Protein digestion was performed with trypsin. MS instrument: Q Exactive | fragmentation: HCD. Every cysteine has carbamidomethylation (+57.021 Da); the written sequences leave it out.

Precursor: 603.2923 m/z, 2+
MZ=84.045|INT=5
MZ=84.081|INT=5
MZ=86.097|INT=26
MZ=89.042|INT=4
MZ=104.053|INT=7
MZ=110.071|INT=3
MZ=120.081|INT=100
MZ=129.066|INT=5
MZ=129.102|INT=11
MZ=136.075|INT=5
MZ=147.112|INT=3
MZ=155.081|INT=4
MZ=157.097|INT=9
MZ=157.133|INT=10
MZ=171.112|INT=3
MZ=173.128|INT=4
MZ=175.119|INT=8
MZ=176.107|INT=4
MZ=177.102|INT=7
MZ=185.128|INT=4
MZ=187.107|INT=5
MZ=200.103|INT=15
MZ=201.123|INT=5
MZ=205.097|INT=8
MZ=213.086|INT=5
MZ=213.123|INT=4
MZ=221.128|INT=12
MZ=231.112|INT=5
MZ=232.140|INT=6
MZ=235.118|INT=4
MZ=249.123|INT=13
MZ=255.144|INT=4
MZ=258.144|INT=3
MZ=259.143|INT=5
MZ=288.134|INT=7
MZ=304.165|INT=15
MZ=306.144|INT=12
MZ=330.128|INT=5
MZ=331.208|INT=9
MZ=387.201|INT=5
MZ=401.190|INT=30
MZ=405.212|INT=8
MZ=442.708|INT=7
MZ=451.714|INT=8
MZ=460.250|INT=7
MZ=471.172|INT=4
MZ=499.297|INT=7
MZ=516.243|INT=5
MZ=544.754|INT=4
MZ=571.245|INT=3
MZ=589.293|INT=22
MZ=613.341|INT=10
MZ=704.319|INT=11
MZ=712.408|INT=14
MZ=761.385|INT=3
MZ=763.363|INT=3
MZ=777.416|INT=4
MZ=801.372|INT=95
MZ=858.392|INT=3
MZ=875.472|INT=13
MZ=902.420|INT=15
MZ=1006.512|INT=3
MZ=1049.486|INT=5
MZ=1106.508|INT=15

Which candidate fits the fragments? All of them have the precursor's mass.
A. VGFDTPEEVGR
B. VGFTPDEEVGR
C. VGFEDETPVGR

Selected: B, VGFTPDEEVGR.

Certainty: high
Labelled peaks: 84.045 -> imm. E-H2O, 120.081 -> imm. F, 129.102 -> a2, 157.097 -> b2, 175.119 -> y1, 177.102 -> internal GF-CO, 205.097 -> internal GF, 213.086 -> internal PD, 221.128 -> internal FT-CO, 231.112 -> internal FT-H2O, 232.140 -> y2, 249.123 -> internal FT, 288.134 -> internal GFT-H2O, 304.165 -> b3, 306.144 -> internal GFT, 331.208 -> y3, 387.201 -> b4-H2O, 401.190 -> y7++, 405.212 -> b4, 442.708 -> y8-H2O++, 451.714 -> y8++, 460.250 -> y4, 471.172 -> internal PDEE, 516.243 -> y9-H2O++, 544.754 -> y10-H2O++, 589.293 -> y5, 704.319 -> y6, 801.372 -> y7, 902.420 -> y8, 1049.486 -> y9, 1106.508 -> y10
Looks chimeric with: AGAMYVNPNLR [z=2] - 129.066 -> b2, 200.103 -> b3, 499.297 -> y4, 613.341 -> y5, 712.408 -> y6, 875.472 -> y7, 1006.512 -> y8